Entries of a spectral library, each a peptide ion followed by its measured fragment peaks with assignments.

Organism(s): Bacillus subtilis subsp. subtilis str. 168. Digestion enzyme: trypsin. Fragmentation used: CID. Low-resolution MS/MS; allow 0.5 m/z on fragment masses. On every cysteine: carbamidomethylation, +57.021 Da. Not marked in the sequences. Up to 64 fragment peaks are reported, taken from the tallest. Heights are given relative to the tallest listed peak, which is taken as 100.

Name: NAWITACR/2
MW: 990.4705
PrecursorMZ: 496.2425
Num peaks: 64
158.17 2
158.99 4 Imm-W
175.03 7 y1
186.08 3 b2
233.02 2
235.14 3
244.03 4
288.18 10
296.29 2
347.05 6
349.13 2
364.37 2
365.30 4
372.09 22 b3
401.28 7
402.51 3
403.67 5
406.20 4 y3
410.91 3
425.29 2
438.85 13
450.17 2
451.35 3
452.09 2
464.24 3
465.05 3
468.14 5 b4-NH3
469.32 4
470.53 5
472.05 7
473.40 5
474.36 3
478.17 49
479.04 6
481.23 3
484.21 18
485.24 11
486.93 100 p-H2O++
487.68 10
507.23 16 y4
521.58 4
530.36 5
565.03 3
565.96 2
573.31 5
613.03 4
620.34 37 y5
621.99 25
644.24 16
645.31 4
686.28 5
703.35 4
739.59 2
745.48 12
746.50 5
755.46 3
756.49 2
798.37 2
799.48 5
805.52 4
806.43 19 y6
816.47 8
817.46 3
820.56 2
Certainty: very strong

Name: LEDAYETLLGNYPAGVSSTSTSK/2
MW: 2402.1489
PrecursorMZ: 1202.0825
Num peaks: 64
610.37 6 y6
697.42 26 y7
740.50 4
788.36 6
804.69 6
806.33 8
822.58 7 b7
827.55 4
853.49 14 y9
854.64 5 y9 M+1
917.37 13
924.67 4 y10
935.44 14 b8
936.47 5 b8 M+1
1003.40 8
1004.60 8 y11-NH3
1021.63 100 y11
1022.67 42 y11 M+1
1030.61 33 b9-H2O
1031.67 7 b9-H2O M+1
1048.64 14 b9
1049.57 10 b9 M+1
1087.72 5 b10-H2O
1088.75 7
1123.52 4
1138.64 4
1149.68 7
1166.89 6
1175.03 5
1176.45 4
1184.68 68 y12
1185.60 15 y12 M+1
1192.02 5
1292.65 5
1298.73 13 y13
1299.81 15
1309.76 11
1337.87 7 y14-H2O
1338.64 10 y14-NH3
1347.73 4
1355.77 87 y14
1356.79 47 y14 M+1
1364.15 4
1364.84 16 b12-H2O
1365.82 8 b12-H2O M+1
1366.71 10
1382.66 59 b12
1383.65 28 b12 M+1
1452.94 4
1468.93 42 y15
1469.91 22 y15 M+1
1581.94 13 y16
1583.00 5 y16 M+1
1671.92 4
1683.05 8 y17
1683.98 5 y17 M+1
1690.09 6
1706.87 9 b16
1708.01 9 b16 M+1
1794.77 4
1811.94 5 y18
1812.98 6 y18 M+1
1965.17 7
1982.74 6
Certainty: very strong